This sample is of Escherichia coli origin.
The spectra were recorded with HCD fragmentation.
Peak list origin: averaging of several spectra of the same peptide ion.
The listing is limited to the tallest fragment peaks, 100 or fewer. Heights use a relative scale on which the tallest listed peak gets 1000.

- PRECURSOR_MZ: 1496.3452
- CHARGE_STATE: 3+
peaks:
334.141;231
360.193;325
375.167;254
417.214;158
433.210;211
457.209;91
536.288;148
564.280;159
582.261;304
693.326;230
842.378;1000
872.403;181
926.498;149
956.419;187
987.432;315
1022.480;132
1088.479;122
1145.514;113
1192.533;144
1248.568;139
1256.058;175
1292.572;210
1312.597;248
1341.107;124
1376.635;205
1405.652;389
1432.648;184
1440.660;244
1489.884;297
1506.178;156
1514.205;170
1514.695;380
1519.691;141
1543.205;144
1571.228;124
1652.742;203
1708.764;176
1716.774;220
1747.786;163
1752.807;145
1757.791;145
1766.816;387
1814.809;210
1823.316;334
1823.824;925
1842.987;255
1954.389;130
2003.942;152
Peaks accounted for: y5 at 582.261, y7 +PY at 842.378, y8 +N at 956.419, b7 at 872.403, b8 +D at 987.432, b9 +T at 1088.479, b10 +G at 1145.514, b11 +F at 1292.572, b12 +I at 1405.652, b13 +N at 1519.691, b15 +NN at 1747.786, b22^2+ at 1256.058, b23^2+ +L at 1312.597, b24^2+ +G at 1341.107, b25^2+ +A at 1376.635, b27^2+ +GA at 1440.660, b28^2+ +F at 1514.205, b30^2+ +GG at 1571.228, b31^2+ +Y at 1652.742, b32^2+ +Q at 1716.774, b34^2+ +VN at 1823.316, b33-17^2+ at 1757.791, b34-17^2+ at 1814.809, GFE internal at 334.141, PYV internal at 360.193, NPY internal at 375.167, PYVG internal at 417.214, VGFE internal at 433.210, PYVGF internal at 564.280, PYVGFE internal at 693.326, b28^2+ isotope at 1514.695, b34^2+ isotope at 1823.824
Top candidate: LGWSQYHDTGFINNNGPTHENQLGAGAFGGYQVNPYVGFEM
Certainty: confident, 99%
Modifications: none
Monoisotopic mass: 4486.0138 Da
Bonds covered: 20 of 40
Organism: Escherichia coli